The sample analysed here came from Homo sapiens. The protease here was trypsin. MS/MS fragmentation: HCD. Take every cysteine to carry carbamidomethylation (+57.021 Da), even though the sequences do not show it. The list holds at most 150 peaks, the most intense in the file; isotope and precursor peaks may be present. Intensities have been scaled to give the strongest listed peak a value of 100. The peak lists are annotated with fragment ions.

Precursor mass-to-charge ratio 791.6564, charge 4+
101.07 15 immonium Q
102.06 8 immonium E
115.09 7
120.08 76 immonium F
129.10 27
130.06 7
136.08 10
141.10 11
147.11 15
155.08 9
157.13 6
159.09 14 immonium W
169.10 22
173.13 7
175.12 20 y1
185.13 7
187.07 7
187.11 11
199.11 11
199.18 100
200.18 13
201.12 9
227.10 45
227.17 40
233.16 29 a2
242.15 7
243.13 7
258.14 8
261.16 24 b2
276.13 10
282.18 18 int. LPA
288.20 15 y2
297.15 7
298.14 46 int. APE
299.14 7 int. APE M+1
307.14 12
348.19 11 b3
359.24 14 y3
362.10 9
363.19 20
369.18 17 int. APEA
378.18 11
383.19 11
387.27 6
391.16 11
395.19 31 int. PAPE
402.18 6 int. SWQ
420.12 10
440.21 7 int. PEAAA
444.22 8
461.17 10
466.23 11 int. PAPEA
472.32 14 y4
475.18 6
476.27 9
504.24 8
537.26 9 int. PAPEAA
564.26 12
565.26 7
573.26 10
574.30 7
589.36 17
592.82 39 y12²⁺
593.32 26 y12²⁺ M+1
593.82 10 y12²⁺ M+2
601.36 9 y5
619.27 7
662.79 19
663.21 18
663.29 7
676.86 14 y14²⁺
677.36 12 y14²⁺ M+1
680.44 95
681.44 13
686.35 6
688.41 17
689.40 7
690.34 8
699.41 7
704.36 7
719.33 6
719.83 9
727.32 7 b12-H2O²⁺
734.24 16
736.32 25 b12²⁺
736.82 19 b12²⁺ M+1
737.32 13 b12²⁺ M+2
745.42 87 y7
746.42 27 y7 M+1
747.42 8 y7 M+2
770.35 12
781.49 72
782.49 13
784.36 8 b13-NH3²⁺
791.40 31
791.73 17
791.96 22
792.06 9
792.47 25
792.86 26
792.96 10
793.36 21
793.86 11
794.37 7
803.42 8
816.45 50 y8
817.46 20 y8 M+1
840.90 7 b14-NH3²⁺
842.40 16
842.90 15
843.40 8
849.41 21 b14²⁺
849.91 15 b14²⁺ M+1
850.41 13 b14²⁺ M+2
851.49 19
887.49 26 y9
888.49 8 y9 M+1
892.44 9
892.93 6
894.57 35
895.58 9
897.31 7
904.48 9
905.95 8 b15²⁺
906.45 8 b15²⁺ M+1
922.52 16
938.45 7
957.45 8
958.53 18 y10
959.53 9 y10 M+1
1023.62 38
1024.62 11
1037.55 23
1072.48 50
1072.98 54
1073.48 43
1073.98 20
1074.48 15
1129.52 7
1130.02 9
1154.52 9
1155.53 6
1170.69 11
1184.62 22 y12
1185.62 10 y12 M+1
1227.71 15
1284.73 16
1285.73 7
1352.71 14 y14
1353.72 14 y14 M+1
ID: FLSPEQHACSWQLLLPAPEAAAGSELALR picked at isotope +1
Estimated confidence: fairly high
Could also be: nothing close
Formula: C142H220N38O42S
Monoisotopic mass: 3161.5968 Da
Source protein: Fibroblast growth factor-binding protein 3 (FGFBP3, Q8TAT2)
Residues whose order the peaks leave open: F1-L2, P4-Q12, P16-A17, P18-E19, G23-S24